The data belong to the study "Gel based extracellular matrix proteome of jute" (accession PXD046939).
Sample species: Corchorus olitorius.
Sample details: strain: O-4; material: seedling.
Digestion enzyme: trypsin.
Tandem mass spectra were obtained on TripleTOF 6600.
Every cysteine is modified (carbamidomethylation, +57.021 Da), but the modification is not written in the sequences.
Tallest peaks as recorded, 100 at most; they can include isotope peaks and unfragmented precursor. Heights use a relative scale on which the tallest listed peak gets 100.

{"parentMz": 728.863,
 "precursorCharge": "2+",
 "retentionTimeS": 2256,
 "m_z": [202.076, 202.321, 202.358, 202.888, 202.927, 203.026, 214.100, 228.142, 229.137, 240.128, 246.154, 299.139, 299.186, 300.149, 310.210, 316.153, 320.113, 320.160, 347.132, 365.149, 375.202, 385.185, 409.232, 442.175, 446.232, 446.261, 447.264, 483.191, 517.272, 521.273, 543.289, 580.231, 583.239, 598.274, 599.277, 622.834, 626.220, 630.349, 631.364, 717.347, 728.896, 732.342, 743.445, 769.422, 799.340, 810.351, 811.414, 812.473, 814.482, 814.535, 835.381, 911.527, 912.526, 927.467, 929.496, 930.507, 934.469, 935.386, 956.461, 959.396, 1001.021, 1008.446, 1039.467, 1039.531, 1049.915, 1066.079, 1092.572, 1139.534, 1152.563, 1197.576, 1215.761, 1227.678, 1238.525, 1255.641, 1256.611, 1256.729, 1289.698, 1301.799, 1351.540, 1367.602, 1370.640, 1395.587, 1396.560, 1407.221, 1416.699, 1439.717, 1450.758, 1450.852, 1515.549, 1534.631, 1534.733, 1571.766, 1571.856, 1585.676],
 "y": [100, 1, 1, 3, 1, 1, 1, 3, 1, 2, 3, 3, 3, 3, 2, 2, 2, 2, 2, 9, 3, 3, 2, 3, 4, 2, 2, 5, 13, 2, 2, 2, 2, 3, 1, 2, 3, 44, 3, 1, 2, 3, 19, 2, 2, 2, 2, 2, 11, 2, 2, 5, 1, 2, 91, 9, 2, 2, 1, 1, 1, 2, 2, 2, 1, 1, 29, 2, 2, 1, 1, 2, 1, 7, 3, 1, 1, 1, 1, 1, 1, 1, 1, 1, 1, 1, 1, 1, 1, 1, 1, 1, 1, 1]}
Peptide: SNYYDALLAAEAR, strong, 90%
PTMs: none
Monoisotopic mass: 1455.6994 Da
Matched intensity: 75%
Cleavages seen: 10 of 12
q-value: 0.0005
Source protein: Ribonuclease (COLO4_37280, A0A1R3G2J1)
Position in protein: 534-546
Taxon: Corchorus olitorius
Measured neutral mass: 1455.711 Da
Stretches of unproven order: S1-N2, A12-R13
Marked peaks: 202.076 b2, 228.142 y2-18, 229.137 y2-17, 246.154 y2, 347.132 b3-18, 365.149 b3, 375.202 y3, 446.232 y4, 517.272 y5, 626.220 b5-17, 630.349 y6, 743.445 y7, 810.351 b7-17, 814.482 y8, 911.527 y9-18, 912.526 y9-18 isotope, 929.496 y9, 930.507 y9 isotope, 1092.572 y10, 1255.641 y11